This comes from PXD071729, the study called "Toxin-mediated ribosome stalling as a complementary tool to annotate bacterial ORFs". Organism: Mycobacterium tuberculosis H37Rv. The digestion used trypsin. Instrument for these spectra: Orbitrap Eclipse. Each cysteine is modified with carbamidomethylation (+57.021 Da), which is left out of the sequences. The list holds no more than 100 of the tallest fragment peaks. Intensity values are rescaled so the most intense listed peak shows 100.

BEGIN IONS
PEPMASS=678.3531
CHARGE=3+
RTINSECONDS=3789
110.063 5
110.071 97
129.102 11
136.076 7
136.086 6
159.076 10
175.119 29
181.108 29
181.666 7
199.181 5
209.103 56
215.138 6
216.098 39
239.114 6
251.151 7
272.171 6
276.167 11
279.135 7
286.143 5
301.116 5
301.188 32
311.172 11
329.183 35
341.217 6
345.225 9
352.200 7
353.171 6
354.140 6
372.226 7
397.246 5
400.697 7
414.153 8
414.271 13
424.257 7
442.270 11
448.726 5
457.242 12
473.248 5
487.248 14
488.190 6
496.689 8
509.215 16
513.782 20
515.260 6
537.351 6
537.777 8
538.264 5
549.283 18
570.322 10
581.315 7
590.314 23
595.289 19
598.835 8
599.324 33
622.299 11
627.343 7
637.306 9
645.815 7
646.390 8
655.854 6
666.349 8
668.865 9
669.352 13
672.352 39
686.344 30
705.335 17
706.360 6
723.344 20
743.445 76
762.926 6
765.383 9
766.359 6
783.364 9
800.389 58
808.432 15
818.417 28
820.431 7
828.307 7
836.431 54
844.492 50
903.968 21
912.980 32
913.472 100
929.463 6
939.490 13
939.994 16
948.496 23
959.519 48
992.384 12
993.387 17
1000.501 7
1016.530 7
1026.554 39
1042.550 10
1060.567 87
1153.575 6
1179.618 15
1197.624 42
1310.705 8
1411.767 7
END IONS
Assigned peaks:
Imm-H 110.071
y1 175.119
a2 181.108
b2 209.103
internal LT 215.138
internal HT 239.114
internal LH 251.151
internal TPS 286.143
internal GQD 301.116
y3 345.225
internal TLH 352.200
b7-H2O(2+) 353.171
internal HTD 354.140
y7(2+) 372.226
b9(2+) 487.248
b5 509.215
b10(2+) 537.777
y11-H2O(2+) 590.314
b11(2+) 595.289
y11(2+) 599.324
b6 622.299
b12(2+) 645.815
y6 646.390
y12(2+) 655.854
parent-H2O(3+) 672.352
b7-H2O 705.335
b7 723.344
y7 743.445
y14(2+) 762.926
a8 808.432
b8-H2O 818.417
y15(2+) 820.431
b8 836.431
y8 844.492
y17-H2O(2+) 903.968
y17(2+) 912.980
y18-H2O(2+) 939.490
y18-NH3(2+) 939.994
y18(2+) 948.496
y9 959.519
y10-H2O 1042.550
y10 1060.567
y11-H2O 1179.618
y11 1197.624
y12 1310.705
y13 1411.767
Candidate: HAGQDLTLHTDTPSTIAVR
Conf.: 99%
Mods: none | Elemental formula: C86H141N27O30 | Theoretical neutral mass: 2032.0338 Da | Error: +1.8 ppm | Share of listed intensity explained: 59% | Organism: Mycobacterium tuberculosis | Residues the ladder does not order: G3-Q4, S14-I16, A17-V18
Further peaks fit a co-eluting peptide: TGGLLLNHCITR (2+, m/z 677.87): b2 159.076, b3 216.098, y2 276.167, b4 329.183, b5 442.270, y4 549.283, y5 686.344, y6 800.389, y7 913.472, y8 1026.554